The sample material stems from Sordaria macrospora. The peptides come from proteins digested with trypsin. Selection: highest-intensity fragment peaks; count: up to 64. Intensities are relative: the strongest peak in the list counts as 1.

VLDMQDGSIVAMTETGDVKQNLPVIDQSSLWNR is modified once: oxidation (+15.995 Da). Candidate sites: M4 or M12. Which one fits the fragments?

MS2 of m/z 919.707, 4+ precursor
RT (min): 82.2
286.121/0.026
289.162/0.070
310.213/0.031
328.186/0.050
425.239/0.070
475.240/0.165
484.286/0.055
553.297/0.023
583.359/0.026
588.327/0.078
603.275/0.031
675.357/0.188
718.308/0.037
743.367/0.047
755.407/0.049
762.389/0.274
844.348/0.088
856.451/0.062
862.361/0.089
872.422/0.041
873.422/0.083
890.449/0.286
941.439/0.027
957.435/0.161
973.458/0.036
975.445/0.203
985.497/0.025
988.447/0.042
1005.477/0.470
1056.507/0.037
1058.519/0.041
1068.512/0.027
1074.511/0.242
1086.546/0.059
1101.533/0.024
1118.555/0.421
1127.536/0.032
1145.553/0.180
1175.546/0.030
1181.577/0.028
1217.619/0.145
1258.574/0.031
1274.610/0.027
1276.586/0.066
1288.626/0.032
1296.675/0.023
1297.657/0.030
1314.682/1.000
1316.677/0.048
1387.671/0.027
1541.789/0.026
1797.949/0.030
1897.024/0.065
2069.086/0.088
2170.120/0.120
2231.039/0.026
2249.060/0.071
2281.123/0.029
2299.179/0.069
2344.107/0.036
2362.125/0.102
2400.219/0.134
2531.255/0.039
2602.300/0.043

M4 carries the modification: VLDM[Oxidation]QDGSIVAMTETGDVKQNLPVIDQSSLWNR. b9 at 975.445, b10 at 1074.511 and b11 at 1145.553 will fit M4 but will not fit M12.

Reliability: high
Interpreted peaks:
| m/z | ion |
|---|---|
| 289.162 | y2 |
| 310.213 | int. LPV |
| 328.186 | b3 |
| 425.239 | int. PVID |
| 475.240 | y3 |
| 484.286 | int. KQNL |
| 553.297 | int. PVIDQ |
| 588.327 | y4 |
| 603.275 | b5 |
| 675.357 | y5 |
| 718.308 | b6 |
| 762.389 | y6 |
| 844.348 | b8-H2O |
| 862.361 | b8 |
| 873.422 | y7-NH3 |
| 890.449 | y7 |
| 957.435 | b9-H2O |
| 975.445 | b9 |
| 988.447 | y8-NH3 |
| 1005.477 | y8 |
| 1056.507 | b10-H2O |
| 1074.511 | b10 |
| 1101.533 | y9-NH3 |
| 1118.555 | y9 |
| 1127.536 | b11-H2O |
| 1145.553 | b11 |
| 1181.577 | b22²⁺ |
| 1217.619 | y10 |
| 1258.574 | b12-H2O |
| 1276.586 | b12 |
| 1296.675 | y11-H2O |
| 1297.657 | y11-NH3 |
| 1314.682 | y11 |
| 1541.789 | y13 |
| 1797.949 | y15 |
| 1897.024 | y16 |
| 2069.086 | y18 |
| 2170.120 | y19 |
| 2231.039 | b21-H2O |
| 2249.060 | b21 |
| 2299.179 | y20 |
| 2344.107 | b22-H2O |
| 2362.125 | b22 |
| 2400.219 | y21 |
| 2531.255 | y22 |
| 2602.300 | y23 |